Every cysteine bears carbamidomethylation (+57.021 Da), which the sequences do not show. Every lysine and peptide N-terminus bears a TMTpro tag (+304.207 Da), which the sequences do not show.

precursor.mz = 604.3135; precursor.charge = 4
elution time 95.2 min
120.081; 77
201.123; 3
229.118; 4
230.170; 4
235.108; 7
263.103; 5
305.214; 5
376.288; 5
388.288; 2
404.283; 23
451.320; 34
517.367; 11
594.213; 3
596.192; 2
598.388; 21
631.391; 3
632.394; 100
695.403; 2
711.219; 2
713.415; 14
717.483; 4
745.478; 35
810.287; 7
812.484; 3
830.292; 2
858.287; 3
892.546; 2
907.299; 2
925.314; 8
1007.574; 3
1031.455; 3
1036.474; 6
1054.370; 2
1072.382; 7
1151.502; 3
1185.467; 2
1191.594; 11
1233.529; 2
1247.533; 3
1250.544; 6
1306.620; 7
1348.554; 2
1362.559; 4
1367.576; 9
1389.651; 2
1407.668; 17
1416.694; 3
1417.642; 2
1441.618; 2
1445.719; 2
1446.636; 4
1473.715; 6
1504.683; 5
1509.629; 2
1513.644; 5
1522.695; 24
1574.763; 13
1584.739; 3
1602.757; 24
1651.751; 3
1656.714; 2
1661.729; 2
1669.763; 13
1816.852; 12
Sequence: VIDIFDTDGNGEVDFK + a sodium ion in place of a proton (+21.982 Da) (site open) - probable
Protein: Calcineurin subunit B type 1 (Ppp3r1, P63100); Location: 58-73; Species: Rattus norvegicus
Ion assignments:
  120.08 imm(F)
  201.12 internal-ID-CO
  229.12 internal-ID
  235.11 internal-FD-CO
  263.10 internal-FD
  305.21 cleaved tag
  376.29 a1
  404.28 b1
  451.32 y1
  517.37 b2
  598.39 y2
  632.39 b3
  695.40 y3-H2O
  713.42 y3
  717.48 a4
  745.48 b4
  812.48 y4
  892.55 b5
  1007.57 b6
  1306.62 y9
  1389.65 y10-H2O
  1407.67 y10
  1416.69 b10
  1445.72 a11
  1473.72 b11
  1504.68 y11-H2O
  1522.70 y11
  1574.76 a12
  1584.74 b12-H2O
  1602.76 b12
  1651.75 y12-H2O
  1669.76 y12
  1816.85 b14

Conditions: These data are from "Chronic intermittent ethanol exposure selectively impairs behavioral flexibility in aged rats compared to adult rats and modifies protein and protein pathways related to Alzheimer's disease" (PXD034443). Sample from Rattus norvegicus. Conditions of this sample: material: hippocampus; time: young adult (8 weeks old at start); tmt mix: ethanol gavage and water gavage rats; fraction: 23. enzyme=trypsin. Measured on Q Exactive HF.